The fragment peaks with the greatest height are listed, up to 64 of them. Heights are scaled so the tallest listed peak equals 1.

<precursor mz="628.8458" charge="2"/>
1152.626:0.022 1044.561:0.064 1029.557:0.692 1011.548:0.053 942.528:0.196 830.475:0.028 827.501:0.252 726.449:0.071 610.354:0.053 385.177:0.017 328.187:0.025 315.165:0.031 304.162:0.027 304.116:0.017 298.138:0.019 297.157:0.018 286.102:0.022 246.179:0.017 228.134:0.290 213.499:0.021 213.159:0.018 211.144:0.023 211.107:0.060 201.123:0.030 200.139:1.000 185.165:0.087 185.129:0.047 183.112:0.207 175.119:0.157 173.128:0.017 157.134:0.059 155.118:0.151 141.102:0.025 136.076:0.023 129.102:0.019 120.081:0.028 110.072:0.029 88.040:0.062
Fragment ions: y1 +R (175.12); y2 +E (304.16); y6 (726.45); y7 +T (827.50); y8 +D (942.53); y9 +S (1029.56); b2 +NL (228.13); b3 +S (315.17); y5-NH3 (610.35); y9-H2O (1011.55); b2-NH3 (211.11); b3-H2O (297.16); b3-NH3 (298.14); a2 (200.14); LS-CO internal (173.13); LS-H2O internal (183.11); LS internal (201.12); PL internal (211.14); SDT-H2O internal (286.10); SDT internal (304.12); imm(D) (88.04)
Proposed peptide: NLSDTVPLIER
Match confidence: fairly high, 90%
Lower-ranked matches: NLSDTVPLLER - very low, 10%
PTMs: none; Precursor error: -0.1 ppm; Intensity explained: 83%; Bonds covered: 6 of 10; Residues the ladder does not order: N1-L2, V6-I9

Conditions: The origin of the sample is Microbacterium sp. Sample conditions: strain: HG3. The proteins were cleaved with trypsin. Acquired on Q Exactive HF.